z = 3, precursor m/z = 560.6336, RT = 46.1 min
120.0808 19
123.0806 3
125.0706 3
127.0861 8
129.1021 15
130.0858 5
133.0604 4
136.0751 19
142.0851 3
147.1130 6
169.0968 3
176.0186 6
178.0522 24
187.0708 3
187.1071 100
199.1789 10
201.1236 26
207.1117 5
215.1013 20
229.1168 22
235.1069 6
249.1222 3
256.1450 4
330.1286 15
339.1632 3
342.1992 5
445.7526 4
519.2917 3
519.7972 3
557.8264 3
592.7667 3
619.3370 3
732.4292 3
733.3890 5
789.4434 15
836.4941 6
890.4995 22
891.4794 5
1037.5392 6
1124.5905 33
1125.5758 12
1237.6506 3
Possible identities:
1. DVDLISFTGGIETGKK: high
Modified residues: none; Molecular formula: C74H122N18O26; Matched intensity: 72%; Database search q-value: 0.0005; Source protein: Betaine aldehyde dehydrogenase (gbsA, P71016); Position in protein: 219-234; Species: Bacillus subtilis; Measured neutral mass: 1678.879 Da; Residues whose order the peaks leave open: D1-V2, G10-K15
Marked peaks: 120.0808 (imm. F) | 129.1021 (y1-H2O) | 130.0858 (y1-NH3) | 147.1130 (y1) | 187.1071 (a2) | 201.1236 (internal-IS) | 207.1117 (internal-SF-CO) | 215.1013 (b2) | 229.1168 (internal-DL) | 235.1069 (internal-SF) | 249.1222 (internal-FT) | 330.1286 (b3) | 342.1992 (internal-DLI) | 445.7526 (y9^2) | 519.2917 (y10^2) | 519.7972 (y10^2 M+1) | 619.3370 (y12^2) | 732.4292 (y7) | 733.3890 (y14^2) | 789.4434 (y8) | 890.4995 (y9) | 1124.5905 (y11)

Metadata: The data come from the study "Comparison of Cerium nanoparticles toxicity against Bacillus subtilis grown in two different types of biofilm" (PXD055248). Origin (species): Bacillus subtilis. The proteins underwent trypsin digestion. Acquisition was done on Q Exactive.